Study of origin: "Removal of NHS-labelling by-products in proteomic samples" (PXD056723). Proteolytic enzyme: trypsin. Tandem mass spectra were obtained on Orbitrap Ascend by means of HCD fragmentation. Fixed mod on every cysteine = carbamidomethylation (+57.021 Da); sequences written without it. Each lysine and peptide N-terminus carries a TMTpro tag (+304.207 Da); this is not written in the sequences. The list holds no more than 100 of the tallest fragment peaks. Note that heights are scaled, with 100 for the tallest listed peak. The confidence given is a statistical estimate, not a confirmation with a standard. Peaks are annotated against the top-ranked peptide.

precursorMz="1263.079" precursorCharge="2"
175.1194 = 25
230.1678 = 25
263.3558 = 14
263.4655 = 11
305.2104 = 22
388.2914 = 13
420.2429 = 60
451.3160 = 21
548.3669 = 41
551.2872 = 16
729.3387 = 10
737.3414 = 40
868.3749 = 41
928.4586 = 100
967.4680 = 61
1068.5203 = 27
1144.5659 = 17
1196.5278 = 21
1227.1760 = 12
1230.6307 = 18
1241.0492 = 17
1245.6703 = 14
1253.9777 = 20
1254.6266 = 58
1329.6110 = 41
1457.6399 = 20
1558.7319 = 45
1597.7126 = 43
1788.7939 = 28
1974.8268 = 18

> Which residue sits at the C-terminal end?
Residue: arginine (R).

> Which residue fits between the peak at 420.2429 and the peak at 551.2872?
That is a gap of 131.0443, so it matches methionine (M) (residue mass 131.0405).

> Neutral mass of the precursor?
With 1.00728 as the proton mass, (m/z − 1.00728) × 2 = 2524.143 Da.

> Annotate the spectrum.
  175.1194 y_1
  420.2429 b_1
  551.2872 b_2
  729.3387 y_12 2+
  737.3414 b_4
  868.3749 b_5
  928.4586 y_7
  967.4680 b_6
  1068.5203 b_7
  1144.5659 y_9
  1329.6110 y_11
  1558.7319 y_13
  1597.7126 b_12

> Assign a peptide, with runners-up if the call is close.
DMGEMVTQGQTDAQYMFLR
Assignment confidence: very strong